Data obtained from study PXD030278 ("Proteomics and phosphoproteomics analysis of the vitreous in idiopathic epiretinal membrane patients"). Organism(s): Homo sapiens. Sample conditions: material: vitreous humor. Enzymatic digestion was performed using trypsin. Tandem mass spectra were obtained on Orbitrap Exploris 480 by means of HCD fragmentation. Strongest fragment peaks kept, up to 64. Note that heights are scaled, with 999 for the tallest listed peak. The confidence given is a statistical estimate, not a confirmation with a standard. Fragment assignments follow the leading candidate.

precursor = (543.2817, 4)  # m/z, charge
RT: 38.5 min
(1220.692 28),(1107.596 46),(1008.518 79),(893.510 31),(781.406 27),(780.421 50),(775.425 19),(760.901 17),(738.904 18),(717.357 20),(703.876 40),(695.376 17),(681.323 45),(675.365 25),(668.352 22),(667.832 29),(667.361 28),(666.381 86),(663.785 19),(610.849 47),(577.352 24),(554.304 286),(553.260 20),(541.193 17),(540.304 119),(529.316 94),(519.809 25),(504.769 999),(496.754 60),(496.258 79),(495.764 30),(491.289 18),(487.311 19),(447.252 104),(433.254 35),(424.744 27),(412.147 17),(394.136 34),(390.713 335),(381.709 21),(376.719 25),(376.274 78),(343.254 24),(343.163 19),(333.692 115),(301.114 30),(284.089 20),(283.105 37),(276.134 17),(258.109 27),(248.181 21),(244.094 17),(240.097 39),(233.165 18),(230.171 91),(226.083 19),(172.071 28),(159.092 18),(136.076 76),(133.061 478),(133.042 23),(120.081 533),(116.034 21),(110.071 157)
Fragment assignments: y1 at 133.061; b1 at 343.254; b3 at 529.316; b4 at 666.381; b4++ at 333.692; b5 at 780.421; b5++ at 390.713; b6 at 893.510; b6++ at 447.252; b7 at 1008.518; b7++ at 504.769; b8 at 1107.596; b8++ at 554.304; b9 at 1220.692; b9++ at 610.849; b10++ at 675.365; b11++ at 703.876; b12++ at 760.901; y1-NH3 at 116.034; b5-H2O++ at 381.709; b7-H2O++ at 495.764; b7-NH3++ at 496.258; internal GN at 172.071; internal NE-H2O at 226.083; internal EQ-H2O at 240.097; internal NE at 244.094; internal EQ at 258.109; internal QF at 276.134; internal EGN-H2O at 283.105; internal EGN at 301.114; internal NID at 343.163; immonium H at 110.071; immonium F at 120.081; tag ion at 230.171
Best hit: [TMT6plex]-LGEHNIDVLEGNEQFIN
Posterior probability: 99%
Mods: a TMT 6/10/11-plex tag on the N-terminus
Theoretical neutral mass: 2169.0905 Da
Share of listed intensity explained: 81%
Cleavages seen: 12 of 16
Protein: Trypsin (P00761)
Residues: 58-74
Species: Sus scrofa
Neutral mass: 2169.098 Da